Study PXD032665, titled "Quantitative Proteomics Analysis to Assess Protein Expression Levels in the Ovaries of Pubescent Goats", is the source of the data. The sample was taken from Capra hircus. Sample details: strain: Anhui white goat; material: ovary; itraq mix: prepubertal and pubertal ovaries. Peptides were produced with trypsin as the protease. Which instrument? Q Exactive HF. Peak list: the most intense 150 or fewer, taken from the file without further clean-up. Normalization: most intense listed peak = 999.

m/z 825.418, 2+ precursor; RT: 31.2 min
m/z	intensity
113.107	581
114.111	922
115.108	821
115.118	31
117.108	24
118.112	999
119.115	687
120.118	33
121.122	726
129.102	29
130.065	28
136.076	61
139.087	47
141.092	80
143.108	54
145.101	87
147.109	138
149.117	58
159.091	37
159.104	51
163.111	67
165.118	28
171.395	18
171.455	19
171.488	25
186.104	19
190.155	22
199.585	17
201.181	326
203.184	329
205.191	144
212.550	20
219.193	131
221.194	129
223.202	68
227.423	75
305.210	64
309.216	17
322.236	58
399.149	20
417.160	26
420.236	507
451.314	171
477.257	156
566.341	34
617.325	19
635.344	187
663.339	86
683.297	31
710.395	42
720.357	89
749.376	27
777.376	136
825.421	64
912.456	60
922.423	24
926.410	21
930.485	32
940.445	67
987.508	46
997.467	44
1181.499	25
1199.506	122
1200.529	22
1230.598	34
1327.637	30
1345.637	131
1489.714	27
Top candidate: [iTRAQ8plex]-DGWGGYGSDK[iTRAQ8plex] (confidence 99%)
Chemical formula: C59[13C]14H108N18[15N]2O23; Calculated monoisotopic mass: 1648.8307 Da; Matched intensity: 74%; Bond coverage: 9 of 9; Observed mass: 1648.821 Da; Stretches of unproven order: none
Peak assignments:
118.112,reporter ion
114.111,reporter ion
115.108,reporter ion
121.122,reporter ion
119.115,reporter ion
113.107,reporter ion
420.236,b1+
635.344,a3+
451.314,y1+
477.257,b2+
777.376,b5+
1199.506,b9+
720.357,b4+
663.339,b3+
940.445,b6+
825.421,prec++
305.210,tag ion
136.076,imm Y
912.456,y6-H2O+
987.508,y7+
997.467,b7+
710.395,y4+
159.091,imm W
1230.598,y9+
566.341,y2+
120.118,reporter ion
930.485,y6+
115.118,reporter ion
1181.499,b9-H2O+
117.108,reporter ion
922.423,b6-H2O+